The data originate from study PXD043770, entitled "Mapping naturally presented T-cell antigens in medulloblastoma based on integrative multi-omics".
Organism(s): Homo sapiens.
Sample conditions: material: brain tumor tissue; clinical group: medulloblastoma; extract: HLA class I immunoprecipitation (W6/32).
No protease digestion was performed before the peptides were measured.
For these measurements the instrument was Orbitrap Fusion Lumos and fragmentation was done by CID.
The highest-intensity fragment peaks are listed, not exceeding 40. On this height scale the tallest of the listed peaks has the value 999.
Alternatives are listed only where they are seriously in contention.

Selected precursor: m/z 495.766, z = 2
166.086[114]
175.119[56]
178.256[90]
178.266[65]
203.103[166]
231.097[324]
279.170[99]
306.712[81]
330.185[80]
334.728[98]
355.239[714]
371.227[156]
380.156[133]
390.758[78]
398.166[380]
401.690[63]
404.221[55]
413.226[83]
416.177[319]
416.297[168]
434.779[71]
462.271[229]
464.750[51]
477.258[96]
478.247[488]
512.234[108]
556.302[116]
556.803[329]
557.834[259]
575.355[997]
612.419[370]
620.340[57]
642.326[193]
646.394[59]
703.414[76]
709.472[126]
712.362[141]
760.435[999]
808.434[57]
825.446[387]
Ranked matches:
#1 TEGGAPAKLF	99%
Elemental formula: C45H71N11O14
Monoisotopic mass: 989.5182 Da
Protein match: Tensin-1 (TNS1, Q9HBL0)
Organism: Homo sapiens
Measured neutral mass: 989.517 Da
Identified fragments: 166.086 y1 | 203.103 a2 | 231.097 b2 | 279.170 y2 | 398.166 b5-18 | 404.221 b9-18(2+) | 413.226 b9(2+) | 416.177 b5 | 575.355 y5 | 646.394 y6 | 703.414 y7 | 712.362 b8 | 760.435 y8 | 825.446 b9